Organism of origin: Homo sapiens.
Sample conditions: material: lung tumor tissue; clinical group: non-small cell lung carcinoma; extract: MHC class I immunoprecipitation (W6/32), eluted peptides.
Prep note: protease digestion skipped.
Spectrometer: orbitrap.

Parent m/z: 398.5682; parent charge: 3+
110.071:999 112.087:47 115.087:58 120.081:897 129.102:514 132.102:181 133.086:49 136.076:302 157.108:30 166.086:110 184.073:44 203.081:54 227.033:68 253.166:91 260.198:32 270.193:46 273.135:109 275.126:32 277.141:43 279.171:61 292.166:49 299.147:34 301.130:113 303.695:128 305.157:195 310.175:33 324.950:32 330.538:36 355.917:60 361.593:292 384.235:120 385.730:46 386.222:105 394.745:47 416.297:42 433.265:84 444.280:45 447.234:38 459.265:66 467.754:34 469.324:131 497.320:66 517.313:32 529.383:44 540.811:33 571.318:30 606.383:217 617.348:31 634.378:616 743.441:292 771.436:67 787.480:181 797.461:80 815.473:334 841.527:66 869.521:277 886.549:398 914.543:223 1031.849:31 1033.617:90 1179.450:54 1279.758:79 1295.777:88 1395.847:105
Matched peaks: y1 +L = 132.102 | y2 +K = 260.198 | y8^2 = 540.811 | b2 +IR = 270.193 | b3 +N = 384.235 | b4 +L = 497.320 | b5 +H = 634.378 | b6 +H = 771.436 | b6^2 = 386.222 | b7^2 +Y = 467.754 | b2-17 = 253.166 | b5-17 = 617.348 | a4 = 469.324 | a5 = 606.383 | a6 = 743.441 | imm H = 110.071 | imm R-17 = 112.087 | imm Y = 136.076
Leading candidate: IRNLHHYKL (confident, 99%)
Modifications: none | Chemical formula: C55H88N18O12 | Mass error: -0.1 ppm | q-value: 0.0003 | Stretches of unproven order: none